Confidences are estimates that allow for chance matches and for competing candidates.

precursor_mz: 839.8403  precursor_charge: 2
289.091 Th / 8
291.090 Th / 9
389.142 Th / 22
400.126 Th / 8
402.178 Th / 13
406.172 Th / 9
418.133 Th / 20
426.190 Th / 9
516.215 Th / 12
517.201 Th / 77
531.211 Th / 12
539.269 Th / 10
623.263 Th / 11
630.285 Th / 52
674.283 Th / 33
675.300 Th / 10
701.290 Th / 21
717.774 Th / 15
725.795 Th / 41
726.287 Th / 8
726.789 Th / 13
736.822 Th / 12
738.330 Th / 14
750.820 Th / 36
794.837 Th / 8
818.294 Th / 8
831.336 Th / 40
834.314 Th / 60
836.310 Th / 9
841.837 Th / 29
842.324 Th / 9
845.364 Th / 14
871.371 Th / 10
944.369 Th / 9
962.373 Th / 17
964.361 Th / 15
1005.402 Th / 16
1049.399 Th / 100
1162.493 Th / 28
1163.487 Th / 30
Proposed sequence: VEC(+57.02)QISQC(+57.02)GTHTVC(+57.02)
Probability correct: 0.99
Elemental formula: C65H107N21O25S3; Monoisotopic mass: 1677.6909 Da; Mass error: -14.8 ppm; Cleavages seen: 10 of 13; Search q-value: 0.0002; Measured neutral mass: 1677.666 Da; Peptide ends: one end was not made by the enzyme; Order not shown by the fragments: V1-E2, G9-T10, H11-T12
Annotation:
ion	m/z
y(4)+	516.215
y(6)+	674.283
y(7)+	834.314
y(8)+	962.373
y(9)+	1049.399
y(10)+	1162.493
y(12)++	725.795
b(3)+	389.142
b(4)+	517.201
b(5)+	630.285
b(7)+	845.364
b(8)+	1005.402
b(10)+	1163.487
b(12)++	701.290
b(13)++	750.820
y(8)-H2O+	944.369
prec-NH3++	831.336
C(+57.02)Q internal	289.091
EC(+57.02)Q-H2O internal	400.126
C(+57.02)QI internal	402.178
EC(+57.02)Q internal	418.133

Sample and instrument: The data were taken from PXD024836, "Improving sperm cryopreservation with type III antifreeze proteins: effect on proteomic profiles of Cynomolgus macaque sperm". The protease used was trypsin. Measurements were performed with timsTOF Pro as the instrument.